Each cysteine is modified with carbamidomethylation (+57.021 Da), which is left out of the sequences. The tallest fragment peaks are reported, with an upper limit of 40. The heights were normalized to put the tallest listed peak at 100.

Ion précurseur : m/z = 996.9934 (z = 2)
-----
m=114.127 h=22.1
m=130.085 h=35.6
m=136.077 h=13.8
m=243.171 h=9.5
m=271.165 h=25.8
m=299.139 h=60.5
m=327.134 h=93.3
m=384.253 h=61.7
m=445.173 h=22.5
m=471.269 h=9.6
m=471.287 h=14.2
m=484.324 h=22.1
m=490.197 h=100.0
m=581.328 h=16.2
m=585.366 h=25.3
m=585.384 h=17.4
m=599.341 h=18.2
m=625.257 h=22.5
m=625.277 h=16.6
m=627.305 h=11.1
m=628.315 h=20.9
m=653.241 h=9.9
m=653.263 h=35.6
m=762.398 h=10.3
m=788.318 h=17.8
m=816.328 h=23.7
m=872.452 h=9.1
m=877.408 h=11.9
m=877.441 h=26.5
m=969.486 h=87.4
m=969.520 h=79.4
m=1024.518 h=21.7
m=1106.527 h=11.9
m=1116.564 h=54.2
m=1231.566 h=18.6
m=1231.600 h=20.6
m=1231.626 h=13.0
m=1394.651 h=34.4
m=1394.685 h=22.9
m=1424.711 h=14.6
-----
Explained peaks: 484.324 is y4+ | 585.366 is y5+ +T | 872.452 is y8+ +GDD | 969.486 is y9+ +P | 1116.564 is y10+ +F | 1231.600 is y11+ +D | 1394.651 is y12+ +Y | 271.165 is b2+ +(me2)-EL | 384.253 is b3+ +L | 471.287 is b4+ +S | 599.341 is b5+ +Q | 762.398 is b6+ +Y | 877.441 is b7+ +D | 1024.518 is b8+ +F | 581.328 is b5-H2O+ | 130.085 is a1+ | 243.171 is a2+ | 136.077 is Y immonium
Potential peptides: {"(me2)-ELLSQYDFPGDDTPIVR": "90%"}
Mass error: -5.9 ppm
Bonds covered: 10 of 16
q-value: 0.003
Source protein: Elongation factor Tu (tufA, P0A6N3)
Order not fixed by the main ion series: E1-L2, G10-D12, P14-R17

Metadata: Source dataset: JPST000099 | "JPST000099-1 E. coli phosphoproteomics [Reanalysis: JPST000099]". Sampled organism(s): Escherichia coli. The sample: extract: phosphopeptide enrichment. Digestion: trypsin. Mass spectrometer: TripleTOF 5600.